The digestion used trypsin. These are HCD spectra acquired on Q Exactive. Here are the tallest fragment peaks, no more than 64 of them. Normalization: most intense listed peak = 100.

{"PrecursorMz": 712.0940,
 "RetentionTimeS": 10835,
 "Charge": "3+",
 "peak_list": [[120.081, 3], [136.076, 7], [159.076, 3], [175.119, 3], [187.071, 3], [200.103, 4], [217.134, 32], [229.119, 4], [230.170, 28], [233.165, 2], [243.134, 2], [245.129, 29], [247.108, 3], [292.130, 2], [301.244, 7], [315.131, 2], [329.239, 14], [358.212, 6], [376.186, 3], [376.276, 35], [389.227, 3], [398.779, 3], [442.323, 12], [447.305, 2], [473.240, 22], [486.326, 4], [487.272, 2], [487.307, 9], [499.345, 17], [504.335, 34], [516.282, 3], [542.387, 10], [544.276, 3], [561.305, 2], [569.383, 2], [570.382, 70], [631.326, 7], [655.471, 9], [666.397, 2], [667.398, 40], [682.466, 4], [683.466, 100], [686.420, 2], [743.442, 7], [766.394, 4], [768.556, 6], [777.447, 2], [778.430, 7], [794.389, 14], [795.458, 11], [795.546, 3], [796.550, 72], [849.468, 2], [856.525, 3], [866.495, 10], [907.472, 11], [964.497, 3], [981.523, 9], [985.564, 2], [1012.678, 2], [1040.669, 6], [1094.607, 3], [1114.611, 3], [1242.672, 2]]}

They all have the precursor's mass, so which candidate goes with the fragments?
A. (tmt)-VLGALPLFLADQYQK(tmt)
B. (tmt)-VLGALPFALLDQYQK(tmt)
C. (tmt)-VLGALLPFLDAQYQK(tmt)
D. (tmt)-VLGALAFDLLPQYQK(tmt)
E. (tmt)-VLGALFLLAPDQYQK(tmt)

C = (tmt)-VLGALLPFLDAQYQK(tmt).

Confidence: 99%
Labelled peaks: 120.081 F immonium; 136.076 Y immonium; 159.076 int. DA-CO; 187.071 int. DA; 200.103 int. AQ; 217.134 int. PF-CO; 229.119 int. LD; 230.170 tag ion; 245.129 int. PF; 292.130 int. QY; 301.244 a1; 315.131 int. DAQ; 329.239 b1; 358.212 int. LPF; 376.186 int. FLD; 376.276 y1; 442.323 b2; 473.240 int. PFLD; 486.326 y2-H2O; 487.307 y2-NH3; 499.345 b3; 504.335 y2; 542.387 a4; 544.276 int. PFLDA; 570.382 b4; 655.471 a5; 667.398 y3; 683.466 b5; 768.556 a6; 777.447 y4-H2O; 778.430 y4-NH3; 795.458 y4; 796.550 b6; 849.468 y5-NH3; 866.495 y5; 964.497 y6-NH3; 981.523 y6; 1012.678 a8; 1040.669 b8; 1094.607 y7